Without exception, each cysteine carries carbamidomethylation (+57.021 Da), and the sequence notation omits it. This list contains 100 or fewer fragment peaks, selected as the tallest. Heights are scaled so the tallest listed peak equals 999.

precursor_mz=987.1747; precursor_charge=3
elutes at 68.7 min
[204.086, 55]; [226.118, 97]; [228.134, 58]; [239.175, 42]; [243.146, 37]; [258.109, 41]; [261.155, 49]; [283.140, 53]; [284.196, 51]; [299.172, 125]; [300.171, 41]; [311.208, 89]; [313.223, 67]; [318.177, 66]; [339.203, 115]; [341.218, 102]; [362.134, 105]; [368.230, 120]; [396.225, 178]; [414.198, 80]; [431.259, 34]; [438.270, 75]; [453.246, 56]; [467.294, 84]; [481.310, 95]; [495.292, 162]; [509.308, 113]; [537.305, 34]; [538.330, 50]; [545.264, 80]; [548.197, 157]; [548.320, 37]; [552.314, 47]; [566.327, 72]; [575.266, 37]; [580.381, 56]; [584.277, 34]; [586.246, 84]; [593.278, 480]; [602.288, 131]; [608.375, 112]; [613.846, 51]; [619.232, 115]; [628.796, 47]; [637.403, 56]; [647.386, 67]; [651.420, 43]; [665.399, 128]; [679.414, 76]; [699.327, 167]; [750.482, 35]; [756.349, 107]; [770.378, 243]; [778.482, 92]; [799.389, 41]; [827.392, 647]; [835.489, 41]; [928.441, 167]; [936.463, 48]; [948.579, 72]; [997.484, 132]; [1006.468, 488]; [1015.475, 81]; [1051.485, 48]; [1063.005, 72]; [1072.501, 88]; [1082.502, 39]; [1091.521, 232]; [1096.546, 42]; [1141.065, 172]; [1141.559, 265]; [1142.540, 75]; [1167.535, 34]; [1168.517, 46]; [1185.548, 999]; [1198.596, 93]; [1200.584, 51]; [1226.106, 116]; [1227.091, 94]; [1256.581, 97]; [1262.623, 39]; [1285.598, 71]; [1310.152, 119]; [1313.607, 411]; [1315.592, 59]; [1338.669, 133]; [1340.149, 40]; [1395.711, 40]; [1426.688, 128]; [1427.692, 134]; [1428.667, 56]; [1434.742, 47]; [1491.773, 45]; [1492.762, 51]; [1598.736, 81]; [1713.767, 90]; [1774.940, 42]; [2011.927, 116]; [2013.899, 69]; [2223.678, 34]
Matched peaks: {"y13": 1185.548, "y9": 827.392, "y22 2+": 1006.468, "y13 2+": 593.278, "y15": 1313.607, "y25 2+ isotope": 1141.559, "y8": 770.378, "y24 2+": 1091.521, "y25 2+": 1141.065, "y10": 928.441, "internal-PAGLVG": 495.292, "y16 isotope": 1427.692, "y30 2+": 1338.669, "y6": 602.288, "y16": 1426.688, "internal-P[Oxidation]GK": 299.172, "y29 2+": 1310.152, "y22": 2011.927, "y27 2+": 1226.106, "internal-IGPA": 339.203, "b6": 509.308, "b4": 341.218, "y14": 1256.581, "internal-GPA": 226.118, "a6": 481.310, "b9": 778.482, "y19": 1713.767, "y12": 1072.501, "internal-P[Oxidation]GKDGD": 586.246, "y18": 1598.736, "y11": 1015.475, "y5": 545.264, "y9 2+": 414.198, "b8": 679.414, "b5": 438.270, "b11": 948.579, "b7": 566.327, "y23 2+": 1063.005, "a4": 313.223, "internal-GPAG": 283.140, "b3": 284.196, "a7": 538.330, "y14 2+": 628.796, "y13-NH3": 1168.517, "a8": 651.420, "internal-P[Oxidation]GS": 258.109, "y24-H2O 2+": 1082.502, "b7-H2O": 548.320, "a9": 750.482, "y13-H2O": 1167.535, "y6-H2O": 584.277}
Proposed sequence: GIIGPAGLVGLP[Oxidation]GKDGDIGAP[Oxidation]GSTGPAGPSGER
Estimated probability: 0.75
Close rivals: none

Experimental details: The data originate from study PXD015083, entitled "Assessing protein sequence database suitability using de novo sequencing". The study evaluates automated de novo peptide sequencing as a way to judge whether tandem mass spectra contain peptide spectra and whether a protein sequence database suits a sample from unsequenced species or mixed communities. Various samples were analysed, including human cells, nematodes, insects, cave bear bone, fish hydrogel and glacial silt; this run is the ampullae of Lorenzini hydrogel from a little skate. Sample details: organism: Leucoraja erinacea (little skate); material: ampullae of Lorenzini hydrogel; extract: tryptic digest, MCX solid phase extraction. enzyme=trypsin. Spectra were acquired by HCD fragmentation.